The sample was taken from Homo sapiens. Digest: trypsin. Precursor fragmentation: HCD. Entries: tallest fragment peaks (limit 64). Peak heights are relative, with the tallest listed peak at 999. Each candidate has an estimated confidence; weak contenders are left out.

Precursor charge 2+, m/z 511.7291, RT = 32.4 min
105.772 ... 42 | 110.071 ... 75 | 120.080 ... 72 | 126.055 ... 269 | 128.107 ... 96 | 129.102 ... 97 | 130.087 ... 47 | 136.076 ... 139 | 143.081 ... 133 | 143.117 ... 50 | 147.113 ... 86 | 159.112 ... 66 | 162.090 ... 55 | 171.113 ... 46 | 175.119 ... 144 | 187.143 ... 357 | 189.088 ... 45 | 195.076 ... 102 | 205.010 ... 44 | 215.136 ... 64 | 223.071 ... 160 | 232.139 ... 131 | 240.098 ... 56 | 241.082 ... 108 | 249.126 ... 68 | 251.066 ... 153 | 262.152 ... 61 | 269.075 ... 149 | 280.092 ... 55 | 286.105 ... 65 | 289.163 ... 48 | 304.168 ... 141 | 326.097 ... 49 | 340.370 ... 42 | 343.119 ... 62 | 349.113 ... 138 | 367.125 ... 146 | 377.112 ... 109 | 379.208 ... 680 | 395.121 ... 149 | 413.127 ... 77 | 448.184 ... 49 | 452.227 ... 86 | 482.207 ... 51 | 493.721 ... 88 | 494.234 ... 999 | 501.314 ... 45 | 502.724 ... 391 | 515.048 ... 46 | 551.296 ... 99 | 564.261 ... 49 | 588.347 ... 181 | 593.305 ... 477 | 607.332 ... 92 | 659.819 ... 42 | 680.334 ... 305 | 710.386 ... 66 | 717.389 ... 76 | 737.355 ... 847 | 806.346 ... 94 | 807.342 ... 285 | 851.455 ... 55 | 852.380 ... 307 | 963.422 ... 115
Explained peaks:
mz,ion
120.08,immonium F
143.08,a(1)
175.12,y(1)
232.14,y(2)
269.08,b(2)-NH3
286.11,b(2)
326.10,b(3)-NH3
343.12,b(3)
379.21,y(3)
413.13,b(4)-NH3
494.23,y(4)
502.72,parent-H2O^2
593.31,y(5)
680.33,y(6)
737.36,y(7)
852.38,y(8)
Peptide: [Acetyl]-QDGSVDFGR
Confidence in the match: 0.99
PTMs: acetylation on the N-terminus; Chemical formula: C42H63N13O17; Theoretical neutral mass: 1021.4465 Da; Mass error: -2.8 ppm; Organism: Homo sapiens; Observed mass: 1021.444 Da; Order not shown by the fragments: none